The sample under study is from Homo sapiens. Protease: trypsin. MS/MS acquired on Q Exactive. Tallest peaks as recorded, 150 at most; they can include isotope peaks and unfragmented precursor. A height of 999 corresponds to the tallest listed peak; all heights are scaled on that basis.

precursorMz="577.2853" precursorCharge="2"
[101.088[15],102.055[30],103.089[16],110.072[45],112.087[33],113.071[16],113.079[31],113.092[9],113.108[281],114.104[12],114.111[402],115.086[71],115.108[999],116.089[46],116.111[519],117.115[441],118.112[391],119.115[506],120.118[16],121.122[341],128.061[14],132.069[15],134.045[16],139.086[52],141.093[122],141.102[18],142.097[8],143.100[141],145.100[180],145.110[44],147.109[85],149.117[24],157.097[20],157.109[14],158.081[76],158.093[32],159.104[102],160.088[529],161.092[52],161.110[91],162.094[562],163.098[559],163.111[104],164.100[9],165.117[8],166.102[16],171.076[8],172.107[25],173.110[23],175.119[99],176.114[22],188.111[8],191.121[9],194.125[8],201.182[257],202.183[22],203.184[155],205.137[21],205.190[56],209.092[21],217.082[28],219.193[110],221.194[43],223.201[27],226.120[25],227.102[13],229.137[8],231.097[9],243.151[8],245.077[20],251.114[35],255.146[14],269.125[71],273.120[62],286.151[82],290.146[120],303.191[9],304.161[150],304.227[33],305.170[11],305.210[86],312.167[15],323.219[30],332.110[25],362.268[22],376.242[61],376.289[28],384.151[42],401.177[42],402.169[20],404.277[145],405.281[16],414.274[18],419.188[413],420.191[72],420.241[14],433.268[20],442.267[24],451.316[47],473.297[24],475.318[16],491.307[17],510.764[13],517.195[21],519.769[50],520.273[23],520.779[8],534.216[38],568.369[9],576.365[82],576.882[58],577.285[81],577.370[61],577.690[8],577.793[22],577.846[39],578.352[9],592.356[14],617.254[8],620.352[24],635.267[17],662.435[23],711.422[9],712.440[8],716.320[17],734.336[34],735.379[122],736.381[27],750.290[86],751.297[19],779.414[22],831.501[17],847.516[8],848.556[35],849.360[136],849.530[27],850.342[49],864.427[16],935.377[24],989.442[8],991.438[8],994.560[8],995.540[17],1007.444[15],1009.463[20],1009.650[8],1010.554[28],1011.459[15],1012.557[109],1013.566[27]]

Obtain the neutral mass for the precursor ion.
1152.556 Da = 2 × (m/z − 1.00728).

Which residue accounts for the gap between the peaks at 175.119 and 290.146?
The distance between the peaks is 115.027, which fits the residue mass of aspartate (D), 115.027.

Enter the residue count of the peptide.
Residue count: 7.

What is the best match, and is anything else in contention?
(itraq8)-VDTDEDR [very strong]

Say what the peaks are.
102.055 = imm. E, 112.087 = imm. R-NH3, 113.092 = imm. R-NH3 isotope, 113.108 = reporter, 114.104 = reporter, 114.111 = reporter, 115.108 = reporter, 116.111 = reporter, 117.115 = reporter, 118.112 = reporter, 119.115 = reporter, 120.118 = reporter, 121.122 = reporter, 157.109 = y1-H2O, 158.093 = y1-NH3, 175.119 = y1, 273.120 = y2-NH3, 290.146 = y2, 305.210 = whole tag, 332.110 = int. DTD, 376.289 = a1, 401.177 = y3-H2O, 404.277 = b1, 405.281 = b1 isotope, 419.188 = y3, 420.191 = y3 isotope, 491.307 = a2, 517.195 = y4-NH3, 534.216 = y4, 577.285 = parent++, 592.356 = a3, 617.254 = y5-H2O, 620.352 = b3, 635.267 = y5, 735.379 = b4, 736.381 = b4 isotope, 750.290 = y6, 751.297 = y6 isotope, 864.427 = b5

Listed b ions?
b1, b3, b4 and b5.

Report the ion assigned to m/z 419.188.
The peak at m/z 419.188 comes from y3, that is, the last 3 residues (EDR), charge 1+.

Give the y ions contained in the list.
y1, y2, y3, y4, y5 and y6.

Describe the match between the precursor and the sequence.
Calculated m/z: 577.2856; error: -0.4 ppm.